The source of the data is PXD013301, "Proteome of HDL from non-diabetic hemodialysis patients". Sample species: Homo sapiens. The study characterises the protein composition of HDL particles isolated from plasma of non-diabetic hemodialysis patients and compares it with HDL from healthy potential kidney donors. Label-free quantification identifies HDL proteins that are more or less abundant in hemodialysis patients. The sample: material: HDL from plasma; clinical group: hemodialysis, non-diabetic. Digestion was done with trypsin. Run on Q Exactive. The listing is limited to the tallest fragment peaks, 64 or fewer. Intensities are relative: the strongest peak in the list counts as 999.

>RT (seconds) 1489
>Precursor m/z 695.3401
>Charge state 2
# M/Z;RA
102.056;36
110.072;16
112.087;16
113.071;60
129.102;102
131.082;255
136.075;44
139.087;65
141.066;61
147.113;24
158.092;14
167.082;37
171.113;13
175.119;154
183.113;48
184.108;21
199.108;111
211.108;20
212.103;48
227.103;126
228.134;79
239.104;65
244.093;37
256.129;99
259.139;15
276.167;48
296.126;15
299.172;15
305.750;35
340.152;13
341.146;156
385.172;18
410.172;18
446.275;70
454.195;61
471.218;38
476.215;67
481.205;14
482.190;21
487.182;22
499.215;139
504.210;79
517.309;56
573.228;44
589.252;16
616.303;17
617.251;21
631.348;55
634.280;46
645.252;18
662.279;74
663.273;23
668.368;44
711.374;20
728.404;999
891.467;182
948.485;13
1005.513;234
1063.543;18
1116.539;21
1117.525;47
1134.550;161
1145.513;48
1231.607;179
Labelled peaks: 175.119 = y(1) +R | 276.167 = y(2) +T | 446.275 = y(4) +GL | 517.309 = y(5) +A | 631.348 = y(6) +N | 728.404 = y(7) +P | 891.467 = y(8) +Y | 1005.513 = y(9) +N | 1134.550 = y(10) +E | 1231.607 = y(11) +P | 616.303 = y(11)++ | 256.129 = b(2) +(+57.02)-TP | 385.172 = b(3) +E | 499.215 = b(4) +N | 662.279 = b(5) +Y | 158.092 = y(1)-NH3 | 259.139 = y(2)-NH3 | 711.374 = y(7)-NH3 | 1116.539 = y(10)-H2O | 1117.525 = y(10)-NH3 | 481.205 = b(4)-H2O | 482.190 = b(4)-NH3 | 645.252 = b(5)-NH3 | 131.082 = a(1) | 228.134 = a(2) | 471.218 = a(4) | 634.280 = a(5) | 171.113 = int. GL | 184.108 = int. PN-CO | 199.108 = int. PE-CO | 212.103 = int. PN | 227.103 = int. PE | 244.093 = int. EN | 341.146 = int. PEN | 504.210 = int. PENY | 102.056 = Imm-E | 112.087 = Imm-R-NH3 | 136.075 = Imm-Y
Peptide: (+57.02)-TPENYPNAGLTR
Probability correct: 60%